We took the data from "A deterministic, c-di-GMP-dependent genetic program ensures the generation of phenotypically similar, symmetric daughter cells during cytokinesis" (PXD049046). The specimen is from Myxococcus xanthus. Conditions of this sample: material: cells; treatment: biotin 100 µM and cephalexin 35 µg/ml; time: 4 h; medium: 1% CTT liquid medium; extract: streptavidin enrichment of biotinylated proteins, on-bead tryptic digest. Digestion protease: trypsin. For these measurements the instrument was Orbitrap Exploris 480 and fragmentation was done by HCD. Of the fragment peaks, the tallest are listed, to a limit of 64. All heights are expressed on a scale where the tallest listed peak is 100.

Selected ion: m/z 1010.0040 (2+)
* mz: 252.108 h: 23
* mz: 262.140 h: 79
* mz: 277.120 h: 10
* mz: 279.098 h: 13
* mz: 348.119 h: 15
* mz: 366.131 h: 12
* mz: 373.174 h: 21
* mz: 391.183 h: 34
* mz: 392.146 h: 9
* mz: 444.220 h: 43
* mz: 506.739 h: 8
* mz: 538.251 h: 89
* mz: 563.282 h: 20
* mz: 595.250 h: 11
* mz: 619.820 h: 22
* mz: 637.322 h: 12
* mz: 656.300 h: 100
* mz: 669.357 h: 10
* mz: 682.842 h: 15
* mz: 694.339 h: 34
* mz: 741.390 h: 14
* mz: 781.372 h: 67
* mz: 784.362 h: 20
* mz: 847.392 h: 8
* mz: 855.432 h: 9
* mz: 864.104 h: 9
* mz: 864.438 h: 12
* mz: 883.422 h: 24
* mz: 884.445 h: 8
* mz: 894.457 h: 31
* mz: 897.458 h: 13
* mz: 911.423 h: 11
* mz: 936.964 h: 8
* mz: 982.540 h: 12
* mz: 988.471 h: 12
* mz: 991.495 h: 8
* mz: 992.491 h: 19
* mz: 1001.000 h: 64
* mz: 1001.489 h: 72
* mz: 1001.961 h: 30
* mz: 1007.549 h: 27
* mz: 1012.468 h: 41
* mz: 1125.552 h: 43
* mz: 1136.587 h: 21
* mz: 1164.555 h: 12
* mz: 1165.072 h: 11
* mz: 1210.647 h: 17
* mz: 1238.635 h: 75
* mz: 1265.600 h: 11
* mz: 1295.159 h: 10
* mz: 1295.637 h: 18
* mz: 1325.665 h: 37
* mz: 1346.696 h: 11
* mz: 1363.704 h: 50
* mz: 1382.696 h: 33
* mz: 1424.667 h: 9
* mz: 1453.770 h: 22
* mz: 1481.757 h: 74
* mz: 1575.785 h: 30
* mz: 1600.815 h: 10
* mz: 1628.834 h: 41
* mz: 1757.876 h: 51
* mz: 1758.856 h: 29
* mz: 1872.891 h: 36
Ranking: {"ARSEPDQVEILSGVFEDK": "50%", "ARSEPDQVELLSGVFEDK": "50%"}
The I/L forms fit the peaks equally well.
Neutral mass: 2017.993 Da
Assignments (best match): y2 = 262.140 | internal FE = 277.120 | y3-H2O = 373.174 | y3 = 391.183 | internal FED = 392.146 | b4 = 444.220 | b9^2+ = 506.739 | y4 = 538.251 | b10^2+ = 563.282 | b11^2+ = 619.820 | y5 = 637.322 | b6 = 656.300 | b13-H2O^2+ = 682.842 | y6 = 694.339 | b14^2+ = 741.390 | y7 = 781.372 | b7 = 784.362 | a8 = 855.432 | b8 = 883.422 | y8 = 894.457 | b17^2+ = 936.964 | parent-H2O^2+ = 1001.000 | parent-NH3^2+ = 1001.489 | y9 = 1007.549 | b9 = 1012.468 | b10 = 1125.552 | y10 = 1136.587 | a11 = 1210.647 | b11 = 1238.635 | b12 = 1325.665 | y12-NH3 = 1346.696 | y12 = 1363.704 | b13 = 1382.696 | a14 = 1453.770 | b14 = 1481.757 | y14 = 1575.785 | b15 = 1628.834 | b16 = 1757.876 | b17 = 1872.891